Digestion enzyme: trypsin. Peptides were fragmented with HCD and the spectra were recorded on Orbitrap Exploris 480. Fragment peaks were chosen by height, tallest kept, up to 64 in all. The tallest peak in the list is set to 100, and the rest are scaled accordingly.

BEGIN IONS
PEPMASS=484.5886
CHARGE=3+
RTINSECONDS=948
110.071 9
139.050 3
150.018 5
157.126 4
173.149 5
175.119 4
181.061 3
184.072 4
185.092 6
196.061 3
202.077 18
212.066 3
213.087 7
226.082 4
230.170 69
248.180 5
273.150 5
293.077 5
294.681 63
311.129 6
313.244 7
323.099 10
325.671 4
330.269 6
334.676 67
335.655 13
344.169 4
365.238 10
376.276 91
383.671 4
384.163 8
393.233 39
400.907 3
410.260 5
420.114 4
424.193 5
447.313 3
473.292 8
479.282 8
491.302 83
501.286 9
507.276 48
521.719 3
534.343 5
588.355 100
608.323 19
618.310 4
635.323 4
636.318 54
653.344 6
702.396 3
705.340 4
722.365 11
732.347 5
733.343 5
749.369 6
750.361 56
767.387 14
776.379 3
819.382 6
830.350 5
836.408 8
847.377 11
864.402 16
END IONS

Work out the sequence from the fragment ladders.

The precursor, m/z 484.5886 with charge state 3+, has neutral mass 1450.744 Da.

y-ion ladder, read starting at the C-terminus, from H2O plus a proton (19.018):
y1 376.276: +357.258 = K(+229.16)
y2 491.302: +115.026 = D
y3 588.355: +97.053 = P
y4 702.396: +114.041 = N
Delta (MH+ - last y): 749.36 = a gap, not read here

For the b series, read from the N-terminus and start from a proton (1.007):
b1 393.233: +392.226 = Y with the terminal +229.16
b2 507.276: +114.043 = N
b3 636.318: +129.042 = E
b4 750.361: +114.043 = N
b5 864.402: +114.041 = N
Remaining mass between the last b ion and MH+ - H2O: 569.34 = a gap, not read here

It matches [+229.1629]-YNENNPDK[+229.1629], which is 1450.746 Da by calculation.

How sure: 99%
Explained peaks:
376.276: y1 +K[+229.1629]
491.302: y2 +D
588.355: y3 +P
294.681: y3++
702.396: y4 +N
393.233: b1 +[+229.1629]-Y
507.276: b2 +N
636.318: b3 +E
750.361: b4 +N
864.402: b5 +N
473.292: y2-H2O
618.310: b3-H2O
732.347: b4-H2O
847.377: b5-NH3
365.238: a1
479.282: a2
608.323: a3
722.365: a4
836.408: a5
185.092: int PD-CO
213.087: int PD
230.170: cleaved tag